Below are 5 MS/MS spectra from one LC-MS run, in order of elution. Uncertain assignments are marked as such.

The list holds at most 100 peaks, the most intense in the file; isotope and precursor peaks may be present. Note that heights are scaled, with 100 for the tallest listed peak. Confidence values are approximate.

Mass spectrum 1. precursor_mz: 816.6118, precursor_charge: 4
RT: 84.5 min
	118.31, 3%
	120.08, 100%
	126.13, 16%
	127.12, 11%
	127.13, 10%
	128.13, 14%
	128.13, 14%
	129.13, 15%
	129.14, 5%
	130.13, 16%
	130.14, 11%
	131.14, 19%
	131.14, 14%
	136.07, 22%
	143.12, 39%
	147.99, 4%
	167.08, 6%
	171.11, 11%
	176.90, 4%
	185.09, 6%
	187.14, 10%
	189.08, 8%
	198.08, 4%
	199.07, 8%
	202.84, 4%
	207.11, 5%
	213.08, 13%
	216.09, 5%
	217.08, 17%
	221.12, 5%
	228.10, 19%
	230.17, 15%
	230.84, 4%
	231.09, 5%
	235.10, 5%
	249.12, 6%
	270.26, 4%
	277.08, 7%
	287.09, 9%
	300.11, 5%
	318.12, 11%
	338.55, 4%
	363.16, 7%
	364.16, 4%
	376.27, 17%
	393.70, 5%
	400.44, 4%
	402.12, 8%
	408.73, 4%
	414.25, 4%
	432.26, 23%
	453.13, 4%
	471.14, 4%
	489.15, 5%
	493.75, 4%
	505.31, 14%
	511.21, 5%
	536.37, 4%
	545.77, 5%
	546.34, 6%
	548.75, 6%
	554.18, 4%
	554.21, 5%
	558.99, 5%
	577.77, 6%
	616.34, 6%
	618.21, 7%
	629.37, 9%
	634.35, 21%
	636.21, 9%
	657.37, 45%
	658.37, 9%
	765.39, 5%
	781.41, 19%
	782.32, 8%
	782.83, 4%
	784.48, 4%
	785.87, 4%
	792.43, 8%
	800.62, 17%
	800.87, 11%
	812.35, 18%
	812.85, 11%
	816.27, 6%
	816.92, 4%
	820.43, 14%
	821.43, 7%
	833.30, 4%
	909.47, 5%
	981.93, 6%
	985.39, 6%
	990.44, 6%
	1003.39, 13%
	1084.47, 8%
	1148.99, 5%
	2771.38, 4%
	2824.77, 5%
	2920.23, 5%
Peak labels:
| m/z | ion |
|---|---|
| 120.08 | immonium F |
| 126.13 | tag reporter |
| 127.12 | tag reporter |
| 127.13 | tag reporter |
| 128.13 | tag reporter |
| 128.13 | tag reporter |
| 129.13 | tag reporter |
| 129.14 | tag reporter |
| 130.13 | tag reporter |
| 130.14 | tag reporter |
| 131.14 | tag reporter |
| 131.14 | tag reporter |
| 136.07 | immonium Y |
| 230.17 | cleaved tag |
| 277.08 | M[Oxidation]E internal |
| 376.27 | y1 |
| 414.25 | b2-H2O |
| 432.26 | b2 |
| 505.31 | y2 |
| 616.34 | y3-H2O |
| 629.37 | a4 |
| 634.35 | y3 |
| 657.37 | b4 |
| 658.37 | b4+i |
| 781.41 | y4 |
| 792.43 | a5 |
| 812.35 | y10(2+) |
| 812.85 | y10(2+)+i |
| 820.43 | b5 |
| 821.43 | b5+i |
| 909.47 | y5 |
| 981.93 | y13-NH3(2+) |
| 990.44 | y13(2+) |
| 1084.47 | y15(2+) |
| 1148.99 | y16(2+) |
Interpretation: [TMT6plex]-TTPQYM[Oxidation]EGMEQVFEQC[Carbamidomethyl]QQFEEK[TMT6plex] with a sodium ion in place of a proton (+21.982 Da) (unlocalised), 0.85

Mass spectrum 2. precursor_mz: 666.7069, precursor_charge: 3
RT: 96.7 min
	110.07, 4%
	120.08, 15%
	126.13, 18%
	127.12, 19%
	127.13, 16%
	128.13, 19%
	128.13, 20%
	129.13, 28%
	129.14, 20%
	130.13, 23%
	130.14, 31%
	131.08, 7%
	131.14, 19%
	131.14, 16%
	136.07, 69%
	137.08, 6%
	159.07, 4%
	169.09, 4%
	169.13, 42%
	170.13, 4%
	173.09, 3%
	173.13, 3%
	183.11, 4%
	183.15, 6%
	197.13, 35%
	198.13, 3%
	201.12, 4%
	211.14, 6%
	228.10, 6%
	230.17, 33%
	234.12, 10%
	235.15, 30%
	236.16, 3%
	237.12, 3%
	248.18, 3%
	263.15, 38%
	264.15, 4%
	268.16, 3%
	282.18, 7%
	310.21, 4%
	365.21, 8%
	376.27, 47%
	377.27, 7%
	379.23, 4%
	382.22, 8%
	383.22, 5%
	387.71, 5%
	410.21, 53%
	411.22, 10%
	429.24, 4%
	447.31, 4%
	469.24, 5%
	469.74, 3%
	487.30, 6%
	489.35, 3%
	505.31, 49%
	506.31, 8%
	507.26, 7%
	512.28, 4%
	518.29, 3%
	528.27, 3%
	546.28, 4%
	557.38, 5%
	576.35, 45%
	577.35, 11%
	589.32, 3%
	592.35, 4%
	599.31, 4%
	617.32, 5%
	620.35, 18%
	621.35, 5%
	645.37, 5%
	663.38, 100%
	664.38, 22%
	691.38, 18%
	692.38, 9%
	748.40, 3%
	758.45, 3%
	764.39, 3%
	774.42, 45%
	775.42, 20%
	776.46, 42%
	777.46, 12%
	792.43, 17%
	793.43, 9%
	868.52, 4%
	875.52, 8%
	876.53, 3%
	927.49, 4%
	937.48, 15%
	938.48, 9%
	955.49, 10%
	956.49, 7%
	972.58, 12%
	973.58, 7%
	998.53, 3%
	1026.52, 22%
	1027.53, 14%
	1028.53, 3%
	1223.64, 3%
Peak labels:
| m/z | ion |
|---|---|
| 126.13 | tag reporter |
| 127.12 | tag reporter |
| 127.13 | tag reporter |
| 128.13 | tag reporter |
| 128.13 | tag reporter |
| 129.13 | tag reporter |
| 129.14 | tag reporter |
| 130.13 | tag reporter |
| 130.14 | tag reporter |
| 131.14 | tag reporter |
| 131.14 | tag reporter |
| 230.17 | cleaved tag |
| 376.27 | y1 |
| 377.27 | y1+i |
| 447.31 | y2 |
| 518.29 | a3 |
| 528.27 | b3-H2O |
| 546.28 | b3 |
| 937.48 | b7-H2O |
| 938.48 | b7-H2O+i |
| 955.49 | b7 |
| 956.49 | b7+i |
| 998.53 | a8 |
| 1026.52 | b8 |
| 1027.53 | b8+i |
| 1028.53 | b8+2i |
Interpretation: [TMT6plex]-MQGQSPPAPTRGIAK[TMT6plex] picked at isotope +1, 0.25

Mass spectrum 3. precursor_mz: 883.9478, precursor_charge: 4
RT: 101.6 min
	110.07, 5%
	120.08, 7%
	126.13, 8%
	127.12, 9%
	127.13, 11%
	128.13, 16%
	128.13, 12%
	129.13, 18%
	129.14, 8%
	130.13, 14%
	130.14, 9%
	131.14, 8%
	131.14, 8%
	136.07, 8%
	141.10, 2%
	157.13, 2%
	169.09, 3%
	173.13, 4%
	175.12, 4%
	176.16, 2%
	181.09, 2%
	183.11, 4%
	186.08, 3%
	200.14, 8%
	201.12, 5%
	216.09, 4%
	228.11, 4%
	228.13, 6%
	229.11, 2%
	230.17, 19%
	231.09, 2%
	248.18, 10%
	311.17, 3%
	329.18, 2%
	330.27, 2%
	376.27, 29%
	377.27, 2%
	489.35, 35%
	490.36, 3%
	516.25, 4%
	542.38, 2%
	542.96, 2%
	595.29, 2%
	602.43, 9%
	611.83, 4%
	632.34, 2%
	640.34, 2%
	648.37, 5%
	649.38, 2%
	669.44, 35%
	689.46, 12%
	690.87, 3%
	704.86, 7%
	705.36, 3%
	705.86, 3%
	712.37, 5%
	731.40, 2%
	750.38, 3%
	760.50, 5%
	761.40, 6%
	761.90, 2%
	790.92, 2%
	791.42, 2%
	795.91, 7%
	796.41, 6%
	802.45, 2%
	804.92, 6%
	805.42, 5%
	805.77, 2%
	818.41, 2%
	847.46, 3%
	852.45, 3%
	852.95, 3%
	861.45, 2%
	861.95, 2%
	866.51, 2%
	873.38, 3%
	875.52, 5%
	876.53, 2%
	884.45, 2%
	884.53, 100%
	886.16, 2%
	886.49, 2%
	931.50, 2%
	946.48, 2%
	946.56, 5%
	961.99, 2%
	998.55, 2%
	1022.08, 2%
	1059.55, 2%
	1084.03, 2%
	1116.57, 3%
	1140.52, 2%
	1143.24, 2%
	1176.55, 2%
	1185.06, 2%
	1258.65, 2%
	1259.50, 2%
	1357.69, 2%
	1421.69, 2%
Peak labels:
| m/z | ion |
|---|---|
| 126.13 | tag reporter |
| 127.12 | tag reporter |
| 127.13 | tag reporter |
| 128.13 | tag reporter |
| 128.13 | tag reporter |
| 129.13 | tag reporter |
| 129.14 | tag reporter |
| 130.13 | tag reporter |
| 130.14 | tag reporter |
| 131.14 | tag reporter |
| 131.14 | tag reporter |
| 200.14 | a2 |
| 228.13 | b2 |
| 230.17 | cleaved tag |
| 311.17 | b3-H2O |
| 329.18 | b3 |
| 376.27 | y1 |
| 377.27 | y1+i |
| 489.35 | y2 |
| 490.36 | y2+i |
| 542.38 | IAK[TMT6plex] internal |
| 602.43 | y3 |
| 689.46 | y4 |
| 760.50 | y5 |
| 875.52 | y6 |
| 876.53 | y6+i |
| 946.56 | y7 |
| 1259.50 | b11 |
Interpretation: NLTEDNSQNQDVIAK[TMT6plex]MEEQGLADASLLK[TMT6plex], 0.90
Formula: C143[13C]8H252N38[15N]2O54S; Calculated mass: 3531.8132 Da; Stretches of unproven order: N1-L2, E4-D11, V12-L21

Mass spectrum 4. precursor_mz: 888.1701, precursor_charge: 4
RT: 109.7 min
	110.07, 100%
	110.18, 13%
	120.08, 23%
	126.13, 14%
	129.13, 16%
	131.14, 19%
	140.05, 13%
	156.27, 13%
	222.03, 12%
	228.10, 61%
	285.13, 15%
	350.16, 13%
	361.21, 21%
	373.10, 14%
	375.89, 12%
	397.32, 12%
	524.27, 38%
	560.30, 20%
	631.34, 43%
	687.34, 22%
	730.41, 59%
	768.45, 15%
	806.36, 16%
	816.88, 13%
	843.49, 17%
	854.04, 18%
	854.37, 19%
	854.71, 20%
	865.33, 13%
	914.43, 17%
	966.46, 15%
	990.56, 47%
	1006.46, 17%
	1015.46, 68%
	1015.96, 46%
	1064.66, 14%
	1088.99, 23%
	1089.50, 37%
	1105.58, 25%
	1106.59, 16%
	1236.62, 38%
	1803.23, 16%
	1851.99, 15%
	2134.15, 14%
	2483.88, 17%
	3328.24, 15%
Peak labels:
| m/z | ion |
|---|---|
| 110.07 | immonium H |
| 120.08 | immonium F |
| 126.13 | tag reporter |
| 129.13 | tag reporter |
| 131.14 | tag reporter |
| 285.13 | FH internal |
| 361.21 | b1 |
| 524.27 | b2 |
| 560.30 | y5 |
| 631.34 | y6 |
| 687.34 | y12(2+) |
| 730.41 | y7 |
| 843.49 | y8 |
| 854.04 | b17(3+) |
| 854.37 | b17(3+)+i |
| 854.71 | b17(3+)+2i |
| 914.43 | b11(2+) |
| 990.56 | y9 |
| 1006.46 | b13-H2O(2+) |
| 1015.46 | b13(2+) |
| 1015.96 | b13(2+)+i |
| 1088.99 | b14(2+) |
| 1089.50 | b14(2+)+i |
| 1105.58 | y10 |
| 1106.59 | y10+i |
| 1236.62 | y11 |
Interpretation: [TMT6plex]-MYPIDFEK[TMT6plex]DDDSN[Deamidated]FHMDFIVAASNLR, 0.85
Formula: C153[13C]8H239N35[15N]2O49S2; Calculated mass: 3548.6998 Da; Stretches of unproven order: P3-D11, S12-N13, A22-R26

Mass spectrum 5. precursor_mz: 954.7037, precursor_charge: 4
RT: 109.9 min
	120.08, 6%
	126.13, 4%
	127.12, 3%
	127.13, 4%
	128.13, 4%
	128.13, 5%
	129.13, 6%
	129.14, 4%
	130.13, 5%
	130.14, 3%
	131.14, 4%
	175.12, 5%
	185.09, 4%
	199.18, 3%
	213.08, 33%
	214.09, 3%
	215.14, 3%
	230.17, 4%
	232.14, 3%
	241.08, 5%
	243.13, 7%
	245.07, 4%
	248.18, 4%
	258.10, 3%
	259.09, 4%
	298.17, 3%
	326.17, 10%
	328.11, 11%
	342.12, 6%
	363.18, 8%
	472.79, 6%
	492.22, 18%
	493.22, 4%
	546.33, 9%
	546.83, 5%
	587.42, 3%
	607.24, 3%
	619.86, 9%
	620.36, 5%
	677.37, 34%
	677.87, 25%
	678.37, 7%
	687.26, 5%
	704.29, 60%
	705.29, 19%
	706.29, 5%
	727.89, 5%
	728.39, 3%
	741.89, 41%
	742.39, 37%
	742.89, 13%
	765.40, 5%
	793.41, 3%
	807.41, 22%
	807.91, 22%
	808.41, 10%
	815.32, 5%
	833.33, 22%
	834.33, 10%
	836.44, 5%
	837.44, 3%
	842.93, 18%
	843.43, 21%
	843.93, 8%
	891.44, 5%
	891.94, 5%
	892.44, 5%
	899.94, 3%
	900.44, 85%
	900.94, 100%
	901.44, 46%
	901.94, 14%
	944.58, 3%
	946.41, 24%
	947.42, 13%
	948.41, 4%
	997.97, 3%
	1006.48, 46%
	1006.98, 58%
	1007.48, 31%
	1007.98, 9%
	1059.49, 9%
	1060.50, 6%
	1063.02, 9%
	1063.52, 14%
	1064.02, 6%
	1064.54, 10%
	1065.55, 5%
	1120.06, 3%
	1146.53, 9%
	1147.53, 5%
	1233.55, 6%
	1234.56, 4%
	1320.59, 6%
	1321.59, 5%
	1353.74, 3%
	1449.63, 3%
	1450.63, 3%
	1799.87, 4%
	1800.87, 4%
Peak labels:
| m/z | ion |
|---|---|
| 120.08 | immonium F |
| 126.13 | tag reporter |
| 127.12 | tag reporter |
| 127.13 | tag reporter |
| 128.13 | tag reporter |
| 128.13 | tag reporter |
| 129.13 | tag reporter |
| 129.14 | tag reporter |
| 130.13 | tag reporter |
| 130.14 | tag reporter |
| 131.14 | tag reporter |
| 175.12 | y1 |
| 185.09 | DP-CO internal |
| 213.08 | DP internal |
| 214.09 | DP internal+i |
| 215.14 | LE-CO internal |
| 230.17 | cleaved tag |
| 232.14 | y2 |
| 241.08 | EE-H2O internal |
| 243.13 | LE internal |
| 245.07 | DE internal |
| 259.09 | EE internal |
| 326.17 | PDL internal |
| 328.11 | DPD internal |
| 342.12 | EPN[Deamidated] internal |
| 363.18 | y3 |
| 472.79 | b4(2+) |
| 492.22 | y4 |
| 493.22 | y4+i |
| 546.33 | b5(2+) |
| 546.83 | b5(2+)+i |
| 587.42 | b1 |
| 607.24 | y5 |
| 619.86 | b6(2+) |
| 620.36 | b6(2+)+i |
| 677.37 | b7(2+) |
| 677.87 | b7(2+)+i |
| 678.37 | b7(2+)+2i |
| 687.26 | y6-NH3 |
| 704.29 | y6 |
| 705.29 | y6+i |
| 706.29 | y6+2i |
| 741.89 | b8(2+) |
| 742.39 | b8(2+)+i |
| 742.89 | b8(2+)+2i |
| 807.41 | b9(2+) |
| 807.91 | b9(2+)+i |
| 808.41 | b9(2+)+2i |
| 815.32 | y7-H2O |
| 833.33 | y7 |
| 834.33 | y7+i |
| 842.93 | b10(2+) |
| 843.43 | b10(2+)+i |
| 843.93 | b10(2+)+2i |
| 891.44 | b11-H2O(2+) |
| 891.94 | b11-H2O(2+)+i |
| 892.44 | b11-H2O(2+)+2i |
| 900.44 | b11(2+) |
| 900.94 | b11(2+)+i |
| 901.44 | b11(2+)+2i |
| 901.94 | b11(2+)+3i |
| 944.58 | b4 |
| 946.41 | y8 |
| 947.42 | y8+i |
| 948.41 | y8+2i |
| 1006.48 | b13(2+) |
| 1006.98 | b13(2+)+i |
| 1007.48 | b13(2+)+2i |
| 1007.98 | b13(2+)+3i |
| 1059.49 | y9 |
| 1060.50 | y9+i |
| 1063.02 | b14(2+) |
| 1063.52 | b14(2+)+i |
| 1064.02 | b14(2+)+2i |
| 1146.53 | y10 |
| 1147.53 | y10+i |
| 1233.55 | y11 |
| 1234.56 | y11+i |
| 1320.59 | y12 |
| 1321.59 | y12+i |
| 1353.74 | b7 |
| 1449.63 | y13 |
| 1450.63 | y13+i |
| 1799.87 | b11 |
| 1800.87 | b11+i |
Interpretation: [TMT6plex]-K[TMT6plex]TQQFFDEMADPDLLEESSSLLEPN[Deamidated]EMGR, 0.99
Formula: C159[13C]8H261N37[15N]2O58S2; Calculated mass: 3814.8323 Da; Stretches of unproven order: T2-Q4, P12-D13, L15-E16

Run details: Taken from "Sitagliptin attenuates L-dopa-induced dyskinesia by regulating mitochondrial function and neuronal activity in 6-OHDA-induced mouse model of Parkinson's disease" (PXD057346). Organism(s): Mus musculus. Recorded for this sample: run type: fraction series; material: striatum; mixed conditions: vehicle + L-dopa and sitagliptin + L-dopa; fraction: fraction 11. The peptides result from digestion with trypsin. The instrument in this experiment was Orbitrap Exploris 240; ions were fragmented by HCD.